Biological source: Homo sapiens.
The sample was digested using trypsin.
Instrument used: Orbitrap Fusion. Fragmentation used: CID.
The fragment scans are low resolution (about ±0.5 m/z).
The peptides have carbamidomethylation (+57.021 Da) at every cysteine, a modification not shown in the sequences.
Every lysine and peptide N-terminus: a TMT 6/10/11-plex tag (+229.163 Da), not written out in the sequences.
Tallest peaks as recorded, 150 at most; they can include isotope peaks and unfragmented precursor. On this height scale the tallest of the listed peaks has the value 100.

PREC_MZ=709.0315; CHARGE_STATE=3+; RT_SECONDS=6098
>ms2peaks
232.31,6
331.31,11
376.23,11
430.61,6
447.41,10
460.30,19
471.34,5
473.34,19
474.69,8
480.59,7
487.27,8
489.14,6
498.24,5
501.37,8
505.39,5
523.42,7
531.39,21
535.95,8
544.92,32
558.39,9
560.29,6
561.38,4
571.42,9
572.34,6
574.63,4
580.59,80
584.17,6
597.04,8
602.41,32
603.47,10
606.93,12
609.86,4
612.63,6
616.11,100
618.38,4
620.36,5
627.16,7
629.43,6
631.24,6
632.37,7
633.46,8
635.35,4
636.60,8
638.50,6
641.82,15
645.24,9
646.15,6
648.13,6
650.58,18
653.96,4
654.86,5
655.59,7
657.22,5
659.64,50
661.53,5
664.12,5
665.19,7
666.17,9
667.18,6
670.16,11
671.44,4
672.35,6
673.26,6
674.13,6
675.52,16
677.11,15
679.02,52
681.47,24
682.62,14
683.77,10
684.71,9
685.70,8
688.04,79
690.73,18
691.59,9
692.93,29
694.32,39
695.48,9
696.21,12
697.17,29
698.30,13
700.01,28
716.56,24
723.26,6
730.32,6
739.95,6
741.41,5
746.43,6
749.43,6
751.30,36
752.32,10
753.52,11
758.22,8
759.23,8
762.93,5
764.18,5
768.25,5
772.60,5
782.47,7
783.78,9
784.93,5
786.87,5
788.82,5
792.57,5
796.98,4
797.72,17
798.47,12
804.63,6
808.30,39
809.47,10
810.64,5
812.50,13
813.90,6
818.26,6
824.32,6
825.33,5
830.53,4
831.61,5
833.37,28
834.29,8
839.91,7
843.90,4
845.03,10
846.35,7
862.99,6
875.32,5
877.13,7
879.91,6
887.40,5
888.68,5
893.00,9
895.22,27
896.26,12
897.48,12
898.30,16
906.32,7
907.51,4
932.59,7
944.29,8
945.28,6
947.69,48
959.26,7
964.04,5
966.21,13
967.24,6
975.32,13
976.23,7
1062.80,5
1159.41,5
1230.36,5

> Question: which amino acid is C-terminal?
Residue: arginine (R).

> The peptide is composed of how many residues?
The peptide has 19 residues.

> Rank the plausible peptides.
{"TGLTPLM[Oxidation]EAASGGYAEVGR": "very strong"}

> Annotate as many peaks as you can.
616.11 -> b10 2+ | 580.59 -> b9 2+ | 688.04 -> b12 2+ | 679.02 -> b12-H2O 2+ | 659.64 -> b11 2+ | 947.69 -> b17 2+ | 694.32 -> y6 | 808.30 -> y8 | 751.30 -> y7 | 602.41 -> b4 | 544.92 -> b8 2+ | 833.37 -> b15 2+ | 895.22 -> y9 | 716.56 -> b13 2+ | 681.47 -> b5-H2O | 531.39 -> y5 | 460.30 -> y4 | 473.34 -> a3 | 898.30 -> y18 2+ or b16 2+ | 812.50 -> b6 | 896.26 -> y9 iso1 | 606.93 -> b10-H2O 2+ | 376.23 -> y7 2+ | 331.31 -> y3 or b1 | 752.32 -> y7 iso1 | 603.47 -> b4 iso1 | 809.47 -> y8 iso1 | 695.48 -> y6 iso1 | 571.42 -> b9-H2O 2+ | 501.37 -> b3

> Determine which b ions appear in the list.
b3, b4, b6, b8, b9, b10, b11, b12, b13, b15 and b17.